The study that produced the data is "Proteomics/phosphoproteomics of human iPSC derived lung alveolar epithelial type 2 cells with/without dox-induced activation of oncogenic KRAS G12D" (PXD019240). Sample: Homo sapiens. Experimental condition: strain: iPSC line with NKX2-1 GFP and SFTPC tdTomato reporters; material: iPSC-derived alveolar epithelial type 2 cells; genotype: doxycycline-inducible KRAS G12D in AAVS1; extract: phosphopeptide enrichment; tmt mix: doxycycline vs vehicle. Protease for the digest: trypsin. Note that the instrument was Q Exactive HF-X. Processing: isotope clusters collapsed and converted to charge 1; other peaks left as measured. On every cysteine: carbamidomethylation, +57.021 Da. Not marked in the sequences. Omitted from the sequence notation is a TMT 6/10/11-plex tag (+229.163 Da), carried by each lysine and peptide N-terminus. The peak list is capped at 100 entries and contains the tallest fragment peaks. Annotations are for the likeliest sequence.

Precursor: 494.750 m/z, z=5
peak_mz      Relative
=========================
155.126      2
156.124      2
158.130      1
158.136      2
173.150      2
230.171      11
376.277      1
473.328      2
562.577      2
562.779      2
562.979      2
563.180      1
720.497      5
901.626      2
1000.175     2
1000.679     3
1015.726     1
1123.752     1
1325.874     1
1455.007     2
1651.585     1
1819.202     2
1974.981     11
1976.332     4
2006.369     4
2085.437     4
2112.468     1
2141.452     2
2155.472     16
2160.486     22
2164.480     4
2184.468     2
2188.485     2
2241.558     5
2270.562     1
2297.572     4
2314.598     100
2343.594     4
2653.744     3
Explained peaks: 230.17 is tag ion, 376.28 is y(1), 901.63 is y(4), 1015.73 is b(3), 1455.01 is y(7), 2006.37 is b(8)-NH3
Peptide call: KAKPVKPKAK [very likely, 90%]
Calculated mass: 2468.7111 Da; Matched intensity: 9%; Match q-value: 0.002; Protein match: Histone H1.0 (H1-0, P07305); Taxon: Homo sapiens